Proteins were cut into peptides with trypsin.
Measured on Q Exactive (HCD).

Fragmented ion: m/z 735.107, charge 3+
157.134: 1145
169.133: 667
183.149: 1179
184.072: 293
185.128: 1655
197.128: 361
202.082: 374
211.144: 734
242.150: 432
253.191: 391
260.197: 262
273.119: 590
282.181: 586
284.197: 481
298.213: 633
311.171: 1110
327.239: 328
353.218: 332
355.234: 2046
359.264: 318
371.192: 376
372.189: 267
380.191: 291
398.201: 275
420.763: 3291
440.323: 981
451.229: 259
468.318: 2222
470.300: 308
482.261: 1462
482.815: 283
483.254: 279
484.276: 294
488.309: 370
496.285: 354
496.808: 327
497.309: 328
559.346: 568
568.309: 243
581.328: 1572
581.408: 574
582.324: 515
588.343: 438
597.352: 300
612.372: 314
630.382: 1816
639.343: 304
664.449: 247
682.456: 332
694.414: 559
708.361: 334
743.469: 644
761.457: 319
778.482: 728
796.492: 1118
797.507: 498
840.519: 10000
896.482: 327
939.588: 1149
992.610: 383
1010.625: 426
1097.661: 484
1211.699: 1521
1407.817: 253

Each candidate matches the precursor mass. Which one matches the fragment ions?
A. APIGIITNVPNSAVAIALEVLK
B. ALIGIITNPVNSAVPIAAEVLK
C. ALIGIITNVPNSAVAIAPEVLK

B, ALIGIITNPVNSAVPIAAEVLK. The b and y ion matches total 4 for A, 22 for B and 19 for C.

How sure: confident
Peaks accounted for: 840.519 y8, 420.763 y8 2+, 468.318 b5, 355.234 b4, 630.382 y6, 185.128 b2, 581.328 PIAAEV internal, 1211.699 y12, 482.261 PIAAE internal, 183.149 PI-CO internal, 939.588 y9, 157.134 a2, 796.492 b8, 311.171 NPV internal, 440.323 a5, 211.144 PI internal, 778.482 b8-H2O, 169.133 PV-CO internal, 743.469 y7, 298.213 b3, 273.119 NSA internal, 282.181 PIA internal, 581.408 b6, 559.346 y5, 1097.661 y11, 284.197 LIG internal, 1010.625 y10, 992.610 b10, 371.192 AAEV internal, 202.082 NS internal, 488.309 y4, 197.128 PV internal, 353.218 PIAA internal, 682.456 b7, 497.309 y10-H2O 2+ iso1, 327.239 a4, 496.808 y10-H2O 2+, 359.264 y3, 612.372 y6-H2O, 470.300 y9 2+, 597.352 y12-H2O 2+, 184.072 NS-H2O internal, 398.201 PVNS internal, 372.189 VNSA internal, 260.197 y2, 1407.817 y14, 568.309 PVNSAV internal